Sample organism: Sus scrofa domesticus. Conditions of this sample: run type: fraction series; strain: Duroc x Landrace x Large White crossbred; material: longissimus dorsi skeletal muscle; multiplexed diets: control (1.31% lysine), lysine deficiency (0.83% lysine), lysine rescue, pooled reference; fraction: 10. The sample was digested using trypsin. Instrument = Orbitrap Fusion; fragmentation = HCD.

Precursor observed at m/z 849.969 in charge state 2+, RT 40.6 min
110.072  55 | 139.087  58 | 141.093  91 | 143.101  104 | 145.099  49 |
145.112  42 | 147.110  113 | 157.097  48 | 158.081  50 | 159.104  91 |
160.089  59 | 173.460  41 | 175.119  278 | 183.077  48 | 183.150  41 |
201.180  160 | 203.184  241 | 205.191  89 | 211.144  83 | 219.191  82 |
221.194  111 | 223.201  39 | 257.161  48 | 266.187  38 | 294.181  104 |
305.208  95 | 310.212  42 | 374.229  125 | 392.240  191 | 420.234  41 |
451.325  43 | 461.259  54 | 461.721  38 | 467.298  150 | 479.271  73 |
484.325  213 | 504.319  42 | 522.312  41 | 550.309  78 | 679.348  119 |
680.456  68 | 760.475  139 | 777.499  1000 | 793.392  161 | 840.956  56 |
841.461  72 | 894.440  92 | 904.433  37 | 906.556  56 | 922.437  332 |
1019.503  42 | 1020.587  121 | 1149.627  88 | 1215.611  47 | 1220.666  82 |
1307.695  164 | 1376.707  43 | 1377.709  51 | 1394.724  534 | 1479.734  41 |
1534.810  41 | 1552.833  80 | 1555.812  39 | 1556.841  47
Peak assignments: y1 +R (175.12), y4 +PLV (484.33), y6 +PV (680.46), y7 +P (777.50), y8 +E (906.56), y9 +N (1020.59), y10 +E (1149.63), y11 +A (1220.67), y12 +S (1307.70), b1 +(+304.21)-S (392.24), b2 +S (479.27), b3 +A (550.31), b4 +E (679.35), b5 +N (793.39), b6 +E (922.44), b7 +P (1019.50), b9 +PV (1215.61), y2-NH3 (257.16), y4-NH3 (467.30), y7-NH3 (760.48), b2-H2O (461.26), b6-H2O (904.43), a3 (522.31), parent-H2O²⁺ (840.96), parent-NH3²⁺ (841.46), internal PL-CO (183.15), internal PL (211.14), internal PPV (294.18), internal VPL (310.21), internal PPVPL (504.32)
Best match: (+304.21)-SSAENEPPVPLVR, probability 0.99
Chemical formula: C67[13C]7H123N20[15N]O24
Calculated monoisotopic mass: 1697.9255 Da
Share of listed intensity explained: 58%
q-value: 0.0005
Termini: one end was not made by the enzyme
Order not shown by the fragments: P8-V9, P10-V12